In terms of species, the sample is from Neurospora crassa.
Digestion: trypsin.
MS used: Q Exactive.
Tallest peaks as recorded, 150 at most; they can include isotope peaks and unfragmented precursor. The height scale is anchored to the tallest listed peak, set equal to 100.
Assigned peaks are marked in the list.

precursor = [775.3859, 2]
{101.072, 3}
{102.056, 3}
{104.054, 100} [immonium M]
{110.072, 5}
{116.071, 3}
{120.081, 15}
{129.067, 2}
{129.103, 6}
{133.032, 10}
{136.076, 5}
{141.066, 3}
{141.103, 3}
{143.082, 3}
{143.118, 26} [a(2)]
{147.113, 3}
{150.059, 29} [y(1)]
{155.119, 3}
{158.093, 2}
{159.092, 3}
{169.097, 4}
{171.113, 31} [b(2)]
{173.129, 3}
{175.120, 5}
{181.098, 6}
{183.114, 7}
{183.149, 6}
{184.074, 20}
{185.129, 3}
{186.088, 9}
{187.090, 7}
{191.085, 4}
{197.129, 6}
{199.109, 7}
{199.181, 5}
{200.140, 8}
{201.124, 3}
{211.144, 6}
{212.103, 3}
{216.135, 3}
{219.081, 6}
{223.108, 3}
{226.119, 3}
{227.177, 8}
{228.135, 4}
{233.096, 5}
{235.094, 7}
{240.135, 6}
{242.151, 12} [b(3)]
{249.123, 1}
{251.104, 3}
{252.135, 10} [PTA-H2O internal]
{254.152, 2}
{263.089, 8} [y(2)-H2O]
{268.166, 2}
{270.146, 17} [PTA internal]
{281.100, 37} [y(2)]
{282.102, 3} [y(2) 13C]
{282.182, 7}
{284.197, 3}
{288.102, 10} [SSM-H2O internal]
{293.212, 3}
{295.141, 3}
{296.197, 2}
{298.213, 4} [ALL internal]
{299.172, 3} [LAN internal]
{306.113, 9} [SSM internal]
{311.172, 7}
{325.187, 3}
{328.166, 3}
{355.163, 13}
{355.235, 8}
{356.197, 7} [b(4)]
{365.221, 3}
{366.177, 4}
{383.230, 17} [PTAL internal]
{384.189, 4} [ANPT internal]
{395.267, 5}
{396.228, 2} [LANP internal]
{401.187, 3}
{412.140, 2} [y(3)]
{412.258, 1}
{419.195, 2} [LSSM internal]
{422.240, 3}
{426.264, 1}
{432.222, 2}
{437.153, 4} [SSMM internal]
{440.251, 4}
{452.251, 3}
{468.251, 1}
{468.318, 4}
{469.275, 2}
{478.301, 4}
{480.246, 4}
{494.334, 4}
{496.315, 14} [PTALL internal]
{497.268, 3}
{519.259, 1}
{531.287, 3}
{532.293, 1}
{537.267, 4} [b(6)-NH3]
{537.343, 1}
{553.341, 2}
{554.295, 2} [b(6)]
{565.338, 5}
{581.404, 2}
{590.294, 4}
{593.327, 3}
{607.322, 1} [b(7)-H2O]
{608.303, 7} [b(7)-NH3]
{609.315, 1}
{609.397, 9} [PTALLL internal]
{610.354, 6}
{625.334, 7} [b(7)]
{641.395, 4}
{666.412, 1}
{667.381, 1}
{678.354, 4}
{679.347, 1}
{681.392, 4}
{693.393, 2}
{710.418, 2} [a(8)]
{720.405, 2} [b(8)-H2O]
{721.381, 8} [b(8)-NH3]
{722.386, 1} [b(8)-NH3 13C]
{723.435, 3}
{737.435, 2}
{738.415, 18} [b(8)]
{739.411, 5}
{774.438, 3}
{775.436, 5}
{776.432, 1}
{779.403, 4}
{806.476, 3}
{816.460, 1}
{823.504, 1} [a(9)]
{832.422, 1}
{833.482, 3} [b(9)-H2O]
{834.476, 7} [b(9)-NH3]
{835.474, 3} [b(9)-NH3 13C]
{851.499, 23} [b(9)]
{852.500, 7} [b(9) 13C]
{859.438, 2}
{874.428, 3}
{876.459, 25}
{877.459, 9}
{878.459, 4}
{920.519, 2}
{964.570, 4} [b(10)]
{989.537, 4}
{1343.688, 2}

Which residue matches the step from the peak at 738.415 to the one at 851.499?
The gap amounts to 113.084; the matching residue is leucine or isoleucine (L/I) at residue mass 113.084.

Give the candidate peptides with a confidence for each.
1. GLANPTALLLSSMMM | 0.99

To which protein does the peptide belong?
Isocitrate dehydrogenase [NAD] subunit 2, mitochondrial (tca-4, Q7S9K8), residues 317 to 331.